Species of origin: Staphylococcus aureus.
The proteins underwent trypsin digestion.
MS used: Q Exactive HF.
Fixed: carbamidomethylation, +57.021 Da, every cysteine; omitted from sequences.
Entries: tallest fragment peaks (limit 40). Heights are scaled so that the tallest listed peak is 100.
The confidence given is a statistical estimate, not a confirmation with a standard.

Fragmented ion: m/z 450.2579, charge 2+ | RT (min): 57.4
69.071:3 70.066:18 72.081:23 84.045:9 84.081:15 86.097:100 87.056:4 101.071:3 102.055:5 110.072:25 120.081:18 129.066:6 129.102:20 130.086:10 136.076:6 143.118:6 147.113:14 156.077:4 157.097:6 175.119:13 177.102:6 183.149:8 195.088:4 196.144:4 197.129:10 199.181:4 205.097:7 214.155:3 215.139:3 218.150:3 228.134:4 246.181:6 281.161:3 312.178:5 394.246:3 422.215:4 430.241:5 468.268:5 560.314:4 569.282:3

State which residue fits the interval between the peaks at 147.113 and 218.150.
The residue matching the gap of 71.037 is alanine (A), residue mass 71.037.

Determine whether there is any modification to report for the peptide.
Negative.

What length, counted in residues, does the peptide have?
Peptide length = 8 residues.

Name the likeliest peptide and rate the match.
1. HGLNFLAK: 98%

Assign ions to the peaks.
imm K-NH3 = 84.081 | imm L/I = 86.097 | imm N = 87.056 | imm H = 110.072 | imm F = 120.081 | y1-H2O = 129.102 | y1-NH3 = 130.086 | y1 = 147.113 | b2 = 195.088 | y2 = 218.150 | int. LN = 228.134 | b4 = 422.215 | b5 = 569.282

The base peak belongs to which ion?
Ion: imm L/I. m/z: 86.097. Corresponds to the immonium ion of leucine or isoleucine.

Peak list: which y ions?
y1 and y2.